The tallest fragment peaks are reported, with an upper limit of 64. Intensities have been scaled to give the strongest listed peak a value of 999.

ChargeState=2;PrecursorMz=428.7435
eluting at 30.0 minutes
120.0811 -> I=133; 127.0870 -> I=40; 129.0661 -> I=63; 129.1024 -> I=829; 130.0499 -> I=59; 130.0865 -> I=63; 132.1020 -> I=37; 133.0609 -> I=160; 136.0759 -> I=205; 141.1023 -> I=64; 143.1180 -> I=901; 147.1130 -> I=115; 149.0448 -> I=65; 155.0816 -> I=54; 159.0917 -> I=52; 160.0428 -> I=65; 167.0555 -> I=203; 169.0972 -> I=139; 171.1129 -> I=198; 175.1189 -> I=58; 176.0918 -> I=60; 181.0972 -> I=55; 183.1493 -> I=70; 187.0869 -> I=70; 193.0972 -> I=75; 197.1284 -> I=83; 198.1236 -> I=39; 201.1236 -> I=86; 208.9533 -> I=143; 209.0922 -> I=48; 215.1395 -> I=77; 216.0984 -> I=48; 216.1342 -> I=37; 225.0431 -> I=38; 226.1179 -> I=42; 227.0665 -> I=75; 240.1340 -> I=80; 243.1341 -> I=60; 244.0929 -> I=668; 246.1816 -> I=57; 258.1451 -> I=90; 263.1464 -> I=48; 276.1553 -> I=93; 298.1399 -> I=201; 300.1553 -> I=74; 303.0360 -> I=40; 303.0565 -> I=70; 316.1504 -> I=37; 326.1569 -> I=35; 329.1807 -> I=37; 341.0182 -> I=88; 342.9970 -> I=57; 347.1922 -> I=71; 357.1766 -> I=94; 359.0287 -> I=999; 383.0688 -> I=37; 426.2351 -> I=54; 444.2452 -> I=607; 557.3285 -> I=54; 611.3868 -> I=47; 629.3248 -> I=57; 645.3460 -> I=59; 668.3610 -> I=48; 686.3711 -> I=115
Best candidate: GIEIPAEK (very strong, 99%)
Modifications: none | Molecular formula: C38H65N9O13 | Calculated mass: 855.4702 Da | Explained intensity: 42% | Cleavages seen: 6 of 7 | Precursor neutral mass: 855.472 Da | Specificity: one end was not made by the enzyme | Order not fixed by the main ion series: G1-I2
Fragment assignments:
y1: 147.1130
y2: 276.1553
y3: 347.1922
y4: 444.2452
y5: 557.3285
y6: 686.3711
b2: 171.1129
b3: 300.1553
y1-H2O: 129.1024
y1-NH3: 130.0865
y2-H2O: 258.1451
y3-H2O: 329.1807
y4-H2O: 426.2351
y6-H2O: 668.3610
a2: 143.1180
int(PAE): 298.1399

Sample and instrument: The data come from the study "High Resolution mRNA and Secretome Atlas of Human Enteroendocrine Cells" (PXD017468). The origin of the sample is Homo sapiens. Recorded for this sample: material: organoid conditioned medium; treatment: forskolin; dose: 10 µM; time: 24 h secretion after 5 days differentiation; extract: 10 kDa filtrate, endogenous peptides. The protease here was trypsin. Spectra from Q Exactive HF, fragmentation method HCD.